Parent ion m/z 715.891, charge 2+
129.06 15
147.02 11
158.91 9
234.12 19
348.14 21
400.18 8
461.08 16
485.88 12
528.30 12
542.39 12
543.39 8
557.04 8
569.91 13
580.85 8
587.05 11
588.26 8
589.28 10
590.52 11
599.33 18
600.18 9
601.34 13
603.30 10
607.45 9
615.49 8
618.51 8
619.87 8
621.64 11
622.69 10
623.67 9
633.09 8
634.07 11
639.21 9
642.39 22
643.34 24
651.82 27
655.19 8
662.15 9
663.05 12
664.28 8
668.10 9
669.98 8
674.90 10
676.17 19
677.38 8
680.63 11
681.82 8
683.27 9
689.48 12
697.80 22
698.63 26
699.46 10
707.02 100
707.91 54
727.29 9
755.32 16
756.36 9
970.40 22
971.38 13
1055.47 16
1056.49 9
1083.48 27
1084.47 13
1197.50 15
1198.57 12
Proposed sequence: KRDQNISQLNSK 99%
Mods: none
Monoisotopic mass: 1429.7637 Da
Bonds covered: 10 of 11
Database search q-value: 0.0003
Neutral mass: 1429.767 Da
Stretches of unproven order: R2-D3
Explained peaks:
mz,ion
129.06,y1-18
147.02,y1
234.12,y2
348.14,y3
400.18,b3
461.08,y4
528.30,b4
589.28,y5
642.39,b5
651.82,y11(2+)
676.17,y6
707.02,p-18(2+)
755.32,b6
756.36,b6 13C
970.40,b8
971.38,b8 13C
1083.48,b9
1084.47,b9 13C
1197.50,b10
1198.57,b10 13C

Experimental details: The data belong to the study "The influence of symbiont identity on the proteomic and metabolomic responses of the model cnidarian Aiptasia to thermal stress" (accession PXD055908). The sample derives from Exaiptasia diaphana. Experimental condition: material: host tissue fraction (symbionts removed). Protein cleavage by trypsin. Instrument: Orbitrap Fusion Lumos, HCD. MS2 resolution: low (0.5 m/z tolerance).